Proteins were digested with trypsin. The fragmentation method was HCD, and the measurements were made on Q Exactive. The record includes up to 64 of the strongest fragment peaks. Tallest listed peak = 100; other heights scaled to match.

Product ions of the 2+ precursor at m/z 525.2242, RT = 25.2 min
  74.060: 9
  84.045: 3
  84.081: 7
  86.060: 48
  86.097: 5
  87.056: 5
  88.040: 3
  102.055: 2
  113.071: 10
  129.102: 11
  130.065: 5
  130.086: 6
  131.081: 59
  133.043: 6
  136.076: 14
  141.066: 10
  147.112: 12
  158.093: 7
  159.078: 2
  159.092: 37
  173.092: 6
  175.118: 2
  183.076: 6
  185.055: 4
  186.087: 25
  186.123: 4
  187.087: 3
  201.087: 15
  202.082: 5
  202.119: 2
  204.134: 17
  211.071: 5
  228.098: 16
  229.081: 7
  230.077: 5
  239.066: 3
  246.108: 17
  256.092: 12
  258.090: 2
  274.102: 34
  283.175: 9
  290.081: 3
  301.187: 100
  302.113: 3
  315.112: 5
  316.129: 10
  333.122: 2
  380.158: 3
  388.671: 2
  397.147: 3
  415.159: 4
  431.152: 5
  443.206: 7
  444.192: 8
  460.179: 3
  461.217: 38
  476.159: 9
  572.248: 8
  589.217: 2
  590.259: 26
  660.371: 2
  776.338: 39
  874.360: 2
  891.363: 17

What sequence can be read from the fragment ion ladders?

The 2+ precursor ion, m/z 525.2242, has neutral mass 1048.434 Da.

y series read C-terminus first; origin at water plus a proton (19.018):
y1 147.112: +128.094 = K
y2 204.134: +57.022 = G
y3 301.187: +97.053 = P
y4 461.217: +160.030 = C(+57.02)
y5 590.259: +129.042 = E
y6 776.338: +186.079 = W
y7 891.363: +115.025 = D
Whole peptide (MH+) minus the last y ion: 158.08 = T with the terminal +57.02

From a start of one proton (1.007), the b ions read from the N-terminal end:
b1 159.078: +158.071 = T with the terminal +57.02
b2 274.102: +115.024 = D
b3 460.179: +186.077 = W
b4 589.217: +129.038 = E

Record: peptide (+57.02)-TDWEC(+57.02)PGK, matched; mass 1048.428 Da, calculated.

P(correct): 0.90
Peak identities: y1 (147.112), y2 (204.134), y3 (301.187), y4 (461.217), y5 (590.259), y6 (776.338), y6++ (388.671), y7 (891.363), b1 (159.078), b2 (274.102), b3 (460.179), b4 (589.217), y1-H2O (129.102), y1-NH3 (130.086), y2-H2O (186.123), y3-H2O (283.175), y4-H2O (443.206), y4-NH3 (444.192), y5-H2O (572.248), y6-NH3++ (380.158), b2-H2O (256.092), a1 (131.081), a2 (246.108), int(C(+57.02)P) (258.090), int(EC(+57.02)) (290.081), int(DW) (302.113), int(C(+57.02)PG) (315.112), int(WE) (316.129), int(DWE) (431.152), int(WEC(+57.02)) (476.159), T immonium (74.060), E-H2O immonium (84.045), K-NH3 immonium (84.081), D immonium (88.040), E immonium (102.055), C(cam) immonium (133.043), W immonium (159.092)